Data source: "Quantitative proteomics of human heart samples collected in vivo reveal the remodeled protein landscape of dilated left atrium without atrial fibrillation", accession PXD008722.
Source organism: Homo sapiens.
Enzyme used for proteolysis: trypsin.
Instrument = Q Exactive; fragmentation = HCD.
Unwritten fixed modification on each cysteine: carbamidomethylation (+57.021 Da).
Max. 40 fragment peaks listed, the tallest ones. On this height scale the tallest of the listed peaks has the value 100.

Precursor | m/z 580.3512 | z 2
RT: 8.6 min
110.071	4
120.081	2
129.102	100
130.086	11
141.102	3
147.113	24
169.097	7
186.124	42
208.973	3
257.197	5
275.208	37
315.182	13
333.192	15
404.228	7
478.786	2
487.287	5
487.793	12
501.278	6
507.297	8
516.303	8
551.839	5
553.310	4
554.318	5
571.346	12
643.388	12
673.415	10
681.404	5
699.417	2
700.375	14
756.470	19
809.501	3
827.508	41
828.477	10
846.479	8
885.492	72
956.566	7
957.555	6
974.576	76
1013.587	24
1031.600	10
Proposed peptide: GKFAIRPDKK
Certainty: 0.99
Other contenders: none close
PTMs: none
Error: +0.4 ppm
Bonds covered: 8 of 9
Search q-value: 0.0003
From protein: NADH-cytochrome b5 reductase 3 (CYB5R3, P00387)
Protein's organism: Homo sapiens
Precursor neutral mass: 1158.688 Da
Order not shown by the fragments: P7-D8
Labelled peaks: 120.08 -> Imm-F, 129.10 -> y(1)-H2O, 130.09 -> y(1)-NH3, 147.11 -> y(1), 169.10 -> b(2)-NH3, 186.12 -> b(2), 257.20 -> y(2)-H2O, 275.21 -> y(2), 315.18 -> b(3)-H2O, 333.19 -> b(3), 404.23 -> b(4), 478.79 -> y(8)-H2O++, 487.29 -> y(4), 487.79 -> y(8)++, 507.30 -> b(9)++, 551.84 -> y(9)++, 571.35 -> p-H2O++, 643.39 -> y(5), 673.42 -> b(6), 756.47 -> y(6), 809.50 -> y(7)-H2O, 827.51 -> y(7), 885.49 -> b(8), 956.57 -> y(8)-H2O, 957.56 -> y(8)-NH3, 974.58 -> y(8), 1013.59 -> b(9)